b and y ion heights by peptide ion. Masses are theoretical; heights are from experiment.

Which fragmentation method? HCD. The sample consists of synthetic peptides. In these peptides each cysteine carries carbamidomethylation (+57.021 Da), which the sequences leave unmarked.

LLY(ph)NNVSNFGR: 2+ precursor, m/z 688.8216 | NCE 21
> 175.12: 4 y1
> 227.18: 35 b2
> 232.14: 18 y2
> 379.21: 18 y3
> 470.21: 29 b3
> 493.25: 41 y4
> 575.74: 20 y9^2
> 580.28: 100 y5
> 584.25: 12 b4
> 632.28: 26 y10^2
> 679.35: 28 y6
> 698.29: 17 b5
> 793.40: 16 y7
> 797.36: 35 b6
> 884.39: 4 b7
> 907.44: 25 y8
> 998.43: 7 b8
> 1145.50: 8 b9
> 1150.47: 74 y9
> 1202.52: 4 b10
> 1263.55: 1 y10

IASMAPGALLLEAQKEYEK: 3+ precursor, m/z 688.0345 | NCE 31
> 147.11: 7 y1
> 185.13: 38 b2
> 272.16: 16 b3
> 276.16: 5 y2
> 403.20: 2 b4
> 439.22: 9 y3
> 474.24: 2 b5
> 568.26: 7 y4
> 625.83: 2 y10^2
> 628.31: 3 b7
> 682.38: 5 y11^2
> 696.36: 6 y5
> 699.35: 2 b8
> 717.90: 2 y12^2
> 746.41: 5 y13^2
> 794.93: 100 y14^2
> 812.43: 2 b9
> 824.41: 5 y6
> 830.45: 28 y15^2
> 895.45: 14 y7
> 895.97: 3 y16^2
> 925.52: 1 b10
> 939.49: 16 y17^2
> 975.01: 6 y18^2
> 1024.49: 18 y8
> 1137.58: 21 y9
> 1250.66: 14 y10
> 1363.75: 6 y11
> 1491.81: 3 y13
> 1588.86: 5 y14

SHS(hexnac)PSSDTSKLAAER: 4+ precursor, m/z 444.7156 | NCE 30
> 175.12: 19 y1
> 225.10: 100 b2
> 344.21: 2 y6^2
> 375.20: 14 y3
> 438.25: 13 y8^2
> 446.24: 38 y4
> 539.28: 13 y10^2
> 559.32: 47 y5
> 582.80: 17 y11^2
> 631.32: 81 y12^2
> 687.41: 11 y6
> 774.45: 10 y7
> 875.49: 8 y8
> 990.52: 3 y9
> 1077.55: 10 y10
> 1164.59: 16 y11

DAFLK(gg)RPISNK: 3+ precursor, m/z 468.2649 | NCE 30
> 147.11: 25 y1
> 187.07: 21 b2
> 261.16: 20 y2
> 334.14: 13 b3
> 348.19: 12 y3
> 357.72: 11 y6^2
> 478.79: 49 y7^2
> 535.33: 68 y8^2
> 558.32: 14 y5
> 608.86: 100 y9^2
> 644.38: 15 y10^2
> 714.43: 6 y6
> 956.56: 10 y7